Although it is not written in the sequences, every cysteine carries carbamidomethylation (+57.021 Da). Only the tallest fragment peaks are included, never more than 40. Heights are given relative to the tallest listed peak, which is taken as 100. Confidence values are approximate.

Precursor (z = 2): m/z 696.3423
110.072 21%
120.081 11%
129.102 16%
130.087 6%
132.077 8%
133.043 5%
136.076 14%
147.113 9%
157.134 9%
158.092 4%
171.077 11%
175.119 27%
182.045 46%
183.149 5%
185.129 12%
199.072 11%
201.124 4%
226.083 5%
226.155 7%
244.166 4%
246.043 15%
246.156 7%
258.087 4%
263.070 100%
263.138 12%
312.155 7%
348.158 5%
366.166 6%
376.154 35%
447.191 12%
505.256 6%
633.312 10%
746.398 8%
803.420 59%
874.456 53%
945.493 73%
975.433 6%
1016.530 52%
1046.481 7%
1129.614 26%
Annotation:
b2: 263.070
y9: 945.493
y7: 803.420
y8: 874.456
y10: 1016.530
b3: 376.154
y1: 175.119
y11: 1129.614
int. LA: 185.129
b4: 447.191
b2-CH4SO: 199.072
y5: 633.312
int. LA-CO: 157.134
y6: 746.398
b3-CH4SO: 312.155
y2: 246.156
y4: 505.256
a3: 348.158
immonium C(cam): 133.043
y1-NH3: 158.092
Likeliest peptide: DM[Oxidation]LAAAGLQCVAR
Conf.: 99%
Alternative assignments: none
Modifications: oxidation on M2; Chemical formula: C56H98N18O19S2; Calculated monoisotopic mass: 1390.6697 Da; Precursor mass error: +0.2 ppm; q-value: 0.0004; Neutral mass: 1390.670 Da

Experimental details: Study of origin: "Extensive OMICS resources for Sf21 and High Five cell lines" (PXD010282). Species in the dataset: Spodoptera frugiperda and Trichoplusia ni. Conditions of this sample: strain: Sf21; material: cells; extract: tryptic peptides, high pH reversed-phase prefractionated; method: MaxQuant Andromeda peak list, HCD FTMS. Digest: trypsin. Where isotope peaks gave a fragment's charge, it was converted to its singly charged m/z.